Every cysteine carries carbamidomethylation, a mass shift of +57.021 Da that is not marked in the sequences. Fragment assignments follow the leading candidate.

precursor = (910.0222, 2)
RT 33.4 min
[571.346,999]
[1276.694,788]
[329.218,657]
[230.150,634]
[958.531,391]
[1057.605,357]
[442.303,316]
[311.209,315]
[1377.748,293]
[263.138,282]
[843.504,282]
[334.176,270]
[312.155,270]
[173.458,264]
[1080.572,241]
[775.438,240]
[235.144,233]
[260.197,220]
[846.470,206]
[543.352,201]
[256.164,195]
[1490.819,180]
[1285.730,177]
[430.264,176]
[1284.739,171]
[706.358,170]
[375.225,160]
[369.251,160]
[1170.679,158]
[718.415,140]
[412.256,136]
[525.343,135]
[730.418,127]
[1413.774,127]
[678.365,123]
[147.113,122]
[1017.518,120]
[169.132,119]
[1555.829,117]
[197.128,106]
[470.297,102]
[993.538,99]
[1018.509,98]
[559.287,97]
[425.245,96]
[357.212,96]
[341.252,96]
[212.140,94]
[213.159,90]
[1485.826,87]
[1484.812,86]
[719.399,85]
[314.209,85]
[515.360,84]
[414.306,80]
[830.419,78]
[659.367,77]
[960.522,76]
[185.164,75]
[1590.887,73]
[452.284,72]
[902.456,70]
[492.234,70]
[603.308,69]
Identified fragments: y5 571.346, y12 1276.694, b3 329.218, b2 230.150, b4 442.303, b3-H2O 311.209, y13 1377.748, int. VSF 334.176, int. PVD 312.155, y10 1080.572, y7 775.438, y2 260.197, y8 846.470, b5 543.352, y14 1490.819, y3 375.225, y6 718.415, b5-H2O 525.343, y1 147.113, int. PV-CO 169.132, int. PV 197.128, y9 993.538, int. PVSFAG 559.287, y3-H2O 357.212, b2-H2O 212.140, int. VI 213.159, int. VIT 314.209, a4 414.306, int. VI-CO 185.164
Peptide: TKVITPVSFAGFPVDLK (99%)
Mods: none; Elemental formula: C87H139N19O23; Calculated mass: 1818.0291 Da; Precursor error: +0.4 ppm; Cleavages seen: 13 of 16; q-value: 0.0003; From protein: UDP-4-keto-6-deoxy-N-acetylglucosamine 4-aminotransferase (pseC, D5RFF7); Species: Fusobacterium nucleatum; Observed mass: 1818.030 Da; Residues the ladder does not order: T1-K2, P6-V7, P13-V14

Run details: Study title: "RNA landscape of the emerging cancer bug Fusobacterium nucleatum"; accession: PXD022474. Sample source (organism): Fusobacterium nucleatum subsp. nucleatum ATCC 23726. Sample details: strain: ATCC 23726. Peptides were produced with trypsin as the protease. Instrument: Orbitrap Fusion (fragmentation by HCD).